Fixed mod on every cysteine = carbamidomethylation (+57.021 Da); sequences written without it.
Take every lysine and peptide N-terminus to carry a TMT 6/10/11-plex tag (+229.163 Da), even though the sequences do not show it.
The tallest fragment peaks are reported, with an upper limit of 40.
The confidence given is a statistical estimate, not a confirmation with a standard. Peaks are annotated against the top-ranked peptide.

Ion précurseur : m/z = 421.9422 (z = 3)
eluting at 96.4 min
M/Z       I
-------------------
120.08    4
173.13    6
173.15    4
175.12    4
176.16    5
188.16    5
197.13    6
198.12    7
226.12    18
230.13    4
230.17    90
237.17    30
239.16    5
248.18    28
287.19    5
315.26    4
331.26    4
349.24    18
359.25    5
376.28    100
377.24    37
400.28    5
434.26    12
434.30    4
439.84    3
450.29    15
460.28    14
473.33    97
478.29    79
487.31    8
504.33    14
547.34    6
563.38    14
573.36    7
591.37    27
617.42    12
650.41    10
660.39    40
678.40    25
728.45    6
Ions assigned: 376.28 (y1+ +K), 473.33 (y2+ +P), 237.17 (y2++), 377.24 (b1+ +F), 478.29 (b2+ +T), 591.37 (b3+ +I), 678.40 (b4+ +S), 359.25 (y1-NH3+), 460.28 (b2-H2O+), 573.36 (b3-H2O+), 660.39 (b4-H2O+), 349.24 (a1+), 450.29 (a2+), 563.38 (a3+), 650.41 (a4+), 120.08 (immonium F), 230.17 (intact tag)
Peptide call: FTISLPK
Posterior probability: 98%
Formula: C55[13C]8H104N10[15N]2O14 | Explained intensity: 78% | Backbone bonds with an ion: 6 of 6 | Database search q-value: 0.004 | Species: Mus musculus | Measured neutral mass: 1262.805 Da

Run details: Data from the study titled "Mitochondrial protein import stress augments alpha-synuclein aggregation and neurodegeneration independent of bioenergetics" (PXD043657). Sample organism: Mus musculus. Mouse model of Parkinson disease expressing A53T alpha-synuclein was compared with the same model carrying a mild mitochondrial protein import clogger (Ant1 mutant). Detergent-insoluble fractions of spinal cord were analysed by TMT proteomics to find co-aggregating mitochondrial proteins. Sample details: material: spinal cord, Triton X-100 insoluble fraction; extract: 0.5% Triton X-100 insoluble fraction. Enzyme: trypsin. Instrument used: Orbitrap Fusion Lumos.